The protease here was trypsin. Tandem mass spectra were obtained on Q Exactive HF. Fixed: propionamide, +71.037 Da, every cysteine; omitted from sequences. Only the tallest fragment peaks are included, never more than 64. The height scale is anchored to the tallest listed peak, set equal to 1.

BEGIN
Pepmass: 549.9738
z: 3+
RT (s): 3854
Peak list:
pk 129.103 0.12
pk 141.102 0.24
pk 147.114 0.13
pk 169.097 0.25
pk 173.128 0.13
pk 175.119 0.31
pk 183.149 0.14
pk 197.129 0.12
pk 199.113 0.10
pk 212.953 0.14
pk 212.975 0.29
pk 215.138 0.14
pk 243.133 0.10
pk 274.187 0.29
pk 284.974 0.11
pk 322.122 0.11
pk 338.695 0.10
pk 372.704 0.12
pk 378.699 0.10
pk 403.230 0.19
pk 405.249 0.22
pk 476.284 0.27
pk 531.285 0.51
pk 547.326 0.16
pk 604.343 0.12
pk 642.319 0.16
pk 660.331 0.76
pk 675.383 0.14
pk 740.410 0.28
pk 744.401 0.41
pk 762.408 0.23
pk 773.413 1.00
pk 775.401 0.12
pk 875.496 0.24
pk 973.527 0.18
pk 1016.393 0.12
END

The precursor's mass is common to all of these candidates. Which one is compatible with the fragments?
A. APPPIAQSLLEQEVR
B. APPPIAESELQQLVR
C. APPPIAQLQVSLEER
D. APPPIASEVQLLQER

Option A. Per candidate, the matched b and y ions number 14 for A, 6 for B, 7 for C and 5 for D.

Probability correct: 0.99
What each peak is: y1+ = 175.12; y2+ = 274.19; y3+ = 403.23; y4+ = 531.29; y5+ = 660.33; y6+ = 773.41; y8+ = 973.53; y13++ = 740.41; b2+ = 169.10; b5+ = 476.28; b6+ = 547.33; b7+ = 675.38; b8+ = 762.41; b9+ = 875.50; y5-H2O+ = 642.32; y6-NH3++ = 378.70; b8-H2O+ = 744.40; a2+ = 141.10; int(LE-CO) = 215.14; int(LE) = 243.13; int(PPPI) = 405.25; int(PPPIAQ) = 604.34